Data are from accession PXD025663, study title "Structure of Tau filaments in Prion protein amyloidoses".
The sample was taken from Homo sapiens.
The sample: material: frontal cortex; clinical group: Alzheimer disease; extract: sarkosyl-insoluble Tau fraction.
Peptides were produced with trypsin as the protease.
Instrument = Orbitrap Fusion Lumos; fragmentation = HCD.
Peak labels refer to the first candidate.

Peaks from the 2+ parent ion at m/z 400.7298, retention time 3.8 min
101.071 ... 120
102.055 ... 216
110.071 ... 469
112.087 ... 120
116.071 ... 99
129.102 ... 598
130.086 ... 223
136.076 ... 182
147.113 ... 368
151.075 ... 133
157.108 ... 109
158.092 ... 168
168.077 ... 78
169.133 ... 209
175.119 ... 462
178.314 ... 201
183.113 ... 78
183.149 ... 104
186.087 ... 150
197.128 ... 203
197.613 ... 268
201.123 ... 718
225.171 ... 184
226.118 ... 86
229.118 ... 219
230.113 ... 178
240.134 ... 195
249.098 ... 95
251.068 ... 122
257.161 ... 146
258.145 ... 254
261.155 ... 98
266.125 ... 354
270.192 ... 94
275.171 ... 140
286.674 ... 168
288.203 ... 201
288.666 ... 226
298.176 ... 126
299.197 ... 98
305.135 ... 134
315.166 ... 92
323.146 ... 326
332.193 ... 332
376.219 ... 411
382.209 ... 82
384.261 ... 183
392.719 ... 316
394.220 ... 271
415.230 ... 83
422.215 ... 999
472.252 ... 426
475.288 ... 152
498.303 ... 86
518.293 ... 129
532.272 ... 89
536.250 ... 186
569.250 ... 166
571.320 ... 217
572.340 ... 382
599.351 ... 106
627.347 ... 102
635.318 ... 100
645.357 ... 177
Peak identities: 147.11 is y1, 275.17 is y2, 376.22 is y3, 475.29 is y4, 572.34 is y5, 286.67 is y5++, 229.12 is b2, 129.10 is y1-H2O, 130.09 is y1-NH3, 257.16 is y2-H2O, 258.15 is y2-NH3, 201.12 is a2, 298.18 is a3, 101.07 is Q immonium, 102.06 is E immonium
Likeliest peptide: VEPVTQK
Probability: 98%
Alternative assignments: none in contention
Theoretical neutral mass: 799.4440 Da
Mass error: +1.3 ppm
Explained intensity: 31%
Bonds covered: 5 of 6
Protein match: Band 4.1-like protein 2 (EPB41L2, O43491)
Residues: 726-732
Organism: Homo sapiens
Measured neutral mass: 799.445 Da
Order not fixed by the main ion series: V1-E2